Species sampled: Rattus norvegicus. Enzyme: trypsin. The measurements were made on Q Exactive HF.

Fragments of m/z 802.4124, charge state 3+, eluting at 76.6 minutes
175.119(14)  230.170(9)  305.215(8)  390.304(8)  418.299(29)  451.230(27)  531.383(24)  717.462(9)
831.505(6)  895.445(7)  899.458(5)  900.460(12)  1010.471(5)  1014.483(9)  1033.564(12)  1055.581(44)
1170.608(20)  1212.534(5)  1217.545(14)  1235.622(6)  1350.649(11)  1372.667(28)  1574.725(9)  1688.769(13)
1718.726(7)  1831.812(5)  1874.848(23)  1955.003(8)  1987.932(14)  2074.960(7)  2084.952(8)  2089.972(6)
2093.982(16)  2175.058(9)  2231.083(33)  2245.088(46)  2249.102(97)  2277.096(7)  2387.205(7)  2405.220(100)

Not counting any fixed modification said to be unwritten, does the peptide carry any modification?
Yes, this peptide carries a TMTpro tag on the N-terminus and a TMTpro tag on K11.

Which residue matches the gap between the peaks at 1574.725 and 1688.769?
With a residue mass of 114.043, asparagine (N) matches the gap of 114.044.

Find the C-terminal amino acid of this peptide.
Arginine, written R.

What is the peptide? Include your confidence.
* [TMTpro]-LIWNSDSDDGK[TMTpro]DFER: 0.99

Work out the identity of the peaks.
175.12 [y1], 451.23 [y3], 1055.58 [y6], 1170.61 [y7], 1372.67 [y9], 1574.73 [y11], 1688.77 [y12], 1874.85 [y13], 1987.93 [y14], 418.30 [b1], 531.38 [b2], 717.46 [b3], 831.51 [b4], 1033.56 [b6], 1235.62 [b8], 1350.65 [b9], 1955.00 [b12], 390.30 [a1], 2405.22 [parent], 305.22 [whole tag]

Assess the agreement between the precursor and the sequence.
Calculation gives m/z 802.4125, hence an error of -0.1 ppm.